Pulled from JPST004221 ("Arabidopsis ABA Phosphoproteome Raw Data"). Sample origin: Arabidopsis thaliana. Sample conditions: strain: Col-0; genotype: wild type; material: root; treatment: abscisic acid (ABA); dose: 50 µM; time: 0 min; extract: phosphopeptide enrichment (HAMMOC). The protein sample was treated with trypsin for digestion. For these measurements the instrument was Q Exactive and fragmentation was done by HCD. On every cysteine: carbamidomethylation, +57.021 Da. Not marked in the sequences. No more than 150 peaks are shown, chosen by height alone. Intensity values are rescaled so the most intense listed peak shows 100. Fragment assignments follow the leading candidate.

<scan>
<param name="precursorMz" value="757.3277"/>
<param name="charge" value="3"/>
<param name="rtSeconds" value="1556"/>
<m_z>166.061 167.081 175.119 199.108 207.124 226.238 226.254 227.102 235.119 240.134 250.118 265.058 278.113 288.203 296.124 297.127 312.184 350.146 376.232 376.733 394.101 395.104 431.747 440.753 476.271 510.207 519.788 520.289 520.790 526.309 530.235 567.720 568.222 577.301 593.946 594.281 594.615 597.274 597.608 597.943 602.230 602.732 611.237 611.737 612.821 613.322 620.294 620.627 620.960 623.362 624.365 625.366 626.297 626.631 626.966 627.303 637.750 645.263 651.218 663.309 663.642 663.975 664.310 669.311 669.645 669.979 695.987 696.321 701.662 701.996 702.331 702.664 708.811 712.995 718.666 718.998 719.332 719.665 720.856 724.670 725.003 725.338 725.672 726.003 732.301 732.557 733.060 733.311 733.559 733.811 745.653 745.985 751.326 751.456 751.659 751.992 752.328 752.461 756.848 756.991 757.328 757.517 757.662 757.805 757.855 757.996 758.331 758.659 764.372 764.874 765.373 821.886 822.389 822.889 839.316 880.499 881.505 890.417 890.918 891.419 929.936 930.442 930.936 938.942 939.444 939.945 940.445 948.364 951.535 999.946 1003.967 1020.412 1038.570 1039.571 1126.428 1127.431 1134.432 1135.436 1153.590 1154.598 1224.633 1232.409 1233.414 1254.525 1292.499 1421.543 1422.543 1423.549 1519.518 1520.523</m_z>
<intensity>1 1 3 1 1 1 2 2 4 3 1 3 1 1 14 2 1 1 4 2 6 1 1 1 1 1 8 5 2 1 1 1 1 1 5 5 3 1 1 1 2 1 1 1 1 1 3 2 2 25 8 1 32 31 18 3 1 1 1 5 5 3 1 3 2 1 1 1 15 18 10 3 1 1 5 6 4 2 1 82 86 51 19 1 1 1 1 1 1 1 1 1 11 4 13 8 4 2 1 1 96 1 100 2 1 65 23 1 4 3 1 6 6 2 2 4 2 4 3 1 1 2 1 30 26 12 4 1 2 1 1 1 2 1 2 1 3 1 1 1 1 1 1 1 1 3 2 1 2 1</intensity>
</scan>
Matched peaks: 757.662 is parent^3 iso1, 757.328 is parent^3, 725.003 is parent-H3PO4^3 iso1, 724.670 is parent-H3PO4^3, 757.996 is parent^3 iso2, 725.338 is parent-H3PO4^3 iso2, 626.297 is y17^3, 626.631 is y17^3 iso1, 938.942 is y17^2, 939.444 is y17^2 iso1, 623.362 is y5, 758.331 is parent^3 iso3, 725.672 is parent-H3PO4^3 iso3, 701.996 is y19^3 iso1, 626.966 is y17^3 iso2, 701.662 is y19^3, 296.124 is b3-H3PO4, 751.659 is parent-H2O^3 iso1, 939.945 is y17^2 iso2, 751.326 is parent-H2O^3, 702.331 is y19^3 iso2, 519.788 is y9^2, 624.365 is y5 iso1, 751.992 is parent-H2O^3 iso2, 822.389 is y15^2 iso1, 821.886 is y15^2, 394.101 is b3, 520.289 is y9^2 iso1, 751.456 is y6, 376.232 is y6^2, 764.372 is y14^2, 940.445 is y17^2 iso3, 235.119 is int. PH, 890.417 is y16^2, 752.328 is parent-H2O^3 iso3, 880.499 is y7, 175.119 is y1, 265.058 is b2, 1421.543 is b14-H3PO4, 627.303 is y17^3 iso3, 669.311 is y18^3, 702.664 is y19^3 iso3, 764.874 is y14^2 iso1, 1134.432 is b11-H3PO4, 890.918 is y16^2 iso1, 669.645 is y18^3 iso1, 822.889 is y15^2 iso2, 930.442 is y17-H2O^2 iso1, 1038.570 is y9, 1422.543 is b14-H3PO4 iso1, 951.535 is y8, 881.505 is y7 iso1, 520.790 is y9^2 iso2, 297.127 is b3-H3PO4 iso1, 1519.518 is b14, 376.733 is y6^2 iso1, 227.102 is int. PE, 891.419 is y16^2 iso2, 1232.409 is b11, 929.936 is y17-H2O^2, 1135.436 is b11-H3PO4 iso1, 669.979 is y18^3 iso2, 611.237 is b12-H3PO4^2, 312.184 is y5^2, 765.373 is y14^2 iso2, 1292.499 is b13-H3PO4, 612.821 is y11^2, 625.366 is y5 iso2, 1153.590 is y10, 476.271 is y8^2, 440.753 is y7^2, 167.081 is b2-H3PO4, 613.322 is y11^2 iso1, 350.146 is int. PHD, 207.124 is int. PH-CO, 930.936 is y17-H2O^2 iso2, 526.309 is y4, 567.720 is b11-H3PO4^2, 568.222 is b11-H3PO4^2 iso1, 948.364 is b9-H3PO4, 1039.571 is y9 iso1, 1224.633 is y11, 199.108 is int. PT, 530.235 is b5-H3PO4, 611.737 is b12-H3PO4^2 iso1, 645.263 is b6-H3PO4, 431.747 is y7-H2O^2, 732.301 is b7-H3PO4, 510.207 is b10-H3PO4^2, 577.301 is y10^2, 720.856 is y13^2, 395.104 is b3 iso1, 1520.523 is b14 iso1, 1423.549 is b14-H3PO4 iso2, 288.203 is y2, 651.218 is b12-H2O^2, 1233.414 is b11 iso1, 1154.598 is y10 iso1
Matches:
1. S[Phospho]PEPHDSSEADSAEKPTHIR: 0.99
Modifications: phosphorylation on S1
Molecular formula: C90H141N28O39P
Calculated monoisotopic mass: 2268.9648 Da
Matched intensity: 91%
Backbone bonds with an ion: 17 of 19
Precursor neutral mass: 2268.961 Da
Residues whose order the peaks leave open: S8-E9, T17-H18